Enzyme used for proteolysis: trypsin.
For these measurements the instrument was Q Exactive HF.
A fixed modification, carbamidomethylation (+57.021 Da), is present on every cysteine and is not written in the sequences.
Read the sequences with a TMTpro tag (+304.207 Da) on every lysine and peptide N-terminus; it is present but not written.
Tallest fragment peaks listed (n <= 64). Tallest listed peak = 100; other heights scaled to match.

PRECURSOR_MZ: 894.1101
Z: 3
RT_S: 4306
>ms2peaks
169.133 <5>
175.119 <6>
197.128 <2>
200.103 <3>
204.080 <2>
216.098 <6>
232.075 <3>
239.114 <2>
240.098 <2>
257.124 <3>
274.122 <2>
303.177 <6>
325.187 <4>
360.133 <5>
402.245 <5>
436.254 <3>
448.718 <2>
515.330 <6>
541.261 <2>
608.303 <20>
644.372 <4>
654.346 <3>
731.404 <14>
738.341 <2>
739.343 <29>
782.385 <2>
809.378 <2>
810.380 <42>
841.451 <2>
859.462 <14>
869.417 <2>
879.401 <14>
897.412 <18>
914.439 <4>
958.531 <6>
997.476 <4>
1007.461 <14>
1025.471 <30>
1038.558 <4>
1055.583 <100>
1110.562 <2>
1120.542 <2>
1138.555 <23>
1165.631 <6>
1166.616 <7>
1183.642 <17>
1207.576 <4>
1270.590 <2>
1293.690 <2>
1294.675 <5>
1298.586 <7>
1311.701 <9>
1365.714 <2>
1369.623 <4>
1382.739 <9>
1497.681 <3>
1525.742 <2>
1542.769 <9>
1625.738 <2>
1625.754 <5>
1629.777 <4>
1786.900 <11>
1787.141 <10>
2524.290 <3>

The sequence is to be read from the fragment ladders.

The uncharged mass of the precursor at m/z 894.1101 (3+) is 2679.308 Da.

y series (read from the C-terminus; start 19.018, water plus a proton):
y1 175.119: +156.101 = R
y2 303.177: +128.058 = Q
y3 402.245: +99.068 = V
y4 515.330: +113.085 = L/I
y5 644.372: +129.042 = E
y6 731.404: +87.032 = S
y7 859.462: +128.058 = Q
y8 958.531: +99.069 = V
y9 1055.583: +97.052 = P
y10 1183.642: +128.059 = Q
y11 1311.701: +128.059 = Q
y12 1382.739: +71.038 = A
y13 1542.769: +160.030 = C(+57.02)
From the final y ion to the whole peptide (MH+): 1137.55 = a gap, not read here

b series, read from the N-terminus, beginning at a proton (1.007):
b1 436.254: +435.247 = M with the terminal +304.21
b3 608.303: +172.049 = a gap (could be D + G, in either order)
b4 739.343: +131.040 = M
b5 810.380: +71.037 = A
b6 897.412: +87.032 = S
b7 1025.471: +128.059 = Q
b8 1138.555: +113.084 = L/I
b9 1298.586: +160.031 = C(+57.02)
b10 1369.623: +71.037 = A
b11 1497.681: +128.058 = Q
b12 1625.738: +128.057 = Q

Reading, N- to C-terminus: M[172.049]MASQLCAQQPVQSELVQR (unresolved stretches are given as masses). I and L are not distinguished.

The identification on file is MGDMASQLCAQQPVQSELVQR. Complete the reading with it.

172.049 = GD (calculated 172.048)
Peptide mass: 2679.310 Da (calculated).

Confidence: 99%
Peak annotations:
1055.583,y9
810.380,b5
1025.471,b7
739.343,b4
1138.555,b8
608.303,b3
897.412,b6
1183.642,y10
859.462,y7
879.401,b6-H2O
731.404,y6
1007.461,b7-H2O
1311.701,y11
1382.739,y12
1542.769,y13
1166.616,y10-NH3
1298.586,b9
958.531,y8
1165.631,y10-H2O
175.119,y1
515.330,y4
303.177,y2
216.098,internal SQ
1294.675,y11-NH3
360.133,internal CAQ
169.133,internal PV-CO
402.245,y3
1038.558,y9-NH3
1369.623,b10
325.187,internal QPV
997.476,a7
644.372,y5
436.254,b1
232.075,internal CA
1497.681,b11
200.103,internal AQ
257.124,internal QQ
654.346,internal PVQSEL
274.122,internal LC
197.128,internal PV
1110.562,a8
1625.738,b12
204.080,internal CA-CO
1270.590,a9
1525.742,y13-NH3
841.451,y7-H2O
782.385,a5
1293.690,y11-H2O
869.417,a6
1120.542,b8-H2O
1365.714,y12-NH3
541.261,internal PVQSE